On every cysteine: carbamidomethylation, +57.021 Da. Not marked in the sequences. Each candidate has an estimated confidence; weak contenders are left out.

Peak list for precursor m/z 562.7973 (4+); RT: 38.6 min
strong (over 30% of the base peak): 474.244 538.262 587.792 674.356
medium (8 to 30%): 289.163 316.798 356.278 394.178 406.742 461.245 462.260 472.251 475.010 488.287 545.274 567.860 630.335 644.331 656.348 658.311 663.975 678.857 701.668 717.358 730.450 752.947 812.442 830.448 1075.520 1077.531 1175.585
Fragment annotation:
289.163,y3
472.251,y10-18^2
474.244,y5
538.262,b10^2
587.792,b11^2
644.331,b12^2
656.348,y7-18
674.356,y7
678.857,b13-18^2
812.442,y16^2
1075.520,b10
Likeliest peptide: VGDPQQHALEVLSTVLSGQGGR - 0.90
Theoretical neutral mass: 2247.1608 Da
Backbone bonds with an ion: 7 of 21
From protein: Insulinase family protein (HNV28_14100, A0A7Y4IHK9)
Location: 777-798
Neutral mass: 2247.160 Da
Order not shown by the fragments: V1-Q6, H7-E10, S13-V15, L16-S17, G18-Q19, G20-R22

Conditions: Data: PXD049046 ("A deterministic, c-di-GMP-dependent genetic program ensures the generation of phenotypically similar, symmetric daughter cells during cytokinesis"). The sample was taken from Myxococcus xanthus. Experimental condition: material: cells; treatment: biotin 100 µM and cephalexin 35 µg/ml; time: 4 h; medium: 1% CTT liquid medium; extract: streptavidin enrichment of biotinylated proteins, on-bead tryptic digest. Cleavage enzyme: trypsin. MS2 spectra: HCD, acquired on Orbitrap Exploris 480.